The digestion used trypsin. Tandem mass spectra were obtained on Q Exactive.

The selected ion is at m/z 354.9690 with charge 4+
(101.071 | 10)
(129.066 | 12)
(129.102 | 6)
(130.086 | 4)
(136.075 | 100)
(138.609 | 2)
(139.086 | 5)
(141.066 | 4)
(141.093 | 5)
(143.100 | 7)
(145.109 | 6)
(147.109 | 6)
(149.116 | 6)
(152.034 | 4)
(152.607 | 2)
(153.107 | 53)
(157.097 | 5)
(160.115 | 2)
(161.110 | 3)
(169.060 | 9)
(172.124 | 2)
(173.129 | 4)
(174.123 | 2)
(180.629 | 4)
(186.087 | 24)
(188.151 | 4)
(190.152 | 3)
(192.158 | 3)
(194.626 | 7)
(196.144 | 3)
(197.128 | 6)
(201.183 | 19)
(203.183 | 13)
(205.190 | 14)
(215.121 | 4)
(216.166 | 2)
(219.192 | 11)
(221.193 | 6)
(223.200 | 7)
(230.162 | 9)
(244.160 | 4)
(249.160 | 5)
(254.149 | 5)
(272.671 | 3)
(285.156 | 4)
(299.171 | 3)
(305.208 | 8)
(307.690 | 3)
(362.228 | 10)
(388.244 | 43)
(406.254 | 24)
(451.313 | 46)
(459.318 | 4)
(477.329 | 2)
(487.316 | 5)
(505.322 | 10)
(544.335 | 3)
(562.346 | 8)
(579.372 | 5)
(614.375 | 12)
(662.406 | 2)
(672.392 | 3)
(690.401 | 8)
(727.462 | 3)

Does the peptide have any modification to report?
Yes, it has an iTRAQ 8-plex tag on the N-terminus and an iTRAQ 8-plex tag on K7.

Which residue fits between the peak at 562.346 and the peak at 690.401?
A residue mass of 128.059, that of glutamine (Q), matches the observed gap of 128.055.

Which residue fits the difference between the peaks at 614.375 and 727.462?
Gap: 113.087 | Match: leucine or isoleucine (L/I) | Residue mass: 113.084

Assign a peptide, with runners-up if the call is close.
[+304.2054]-TVGQLYK[+304.2054] [90%]

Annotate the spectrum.
136.075: imm Y | 451.313: y1 | 406.254: b1 | 614.375: y2 | 101.071: imm Q | 505.322: b2 | 690.401: b4 | 562.346: b3 | 305.208: whole tag | 487.316: b2-H2O | 672.392: b4-H2O | 544.335: b3-H2O | 727.462: y3 | 299.171: int. GQL | 307.690: y2²⁺ | 477.329: a2 | 662.406: a4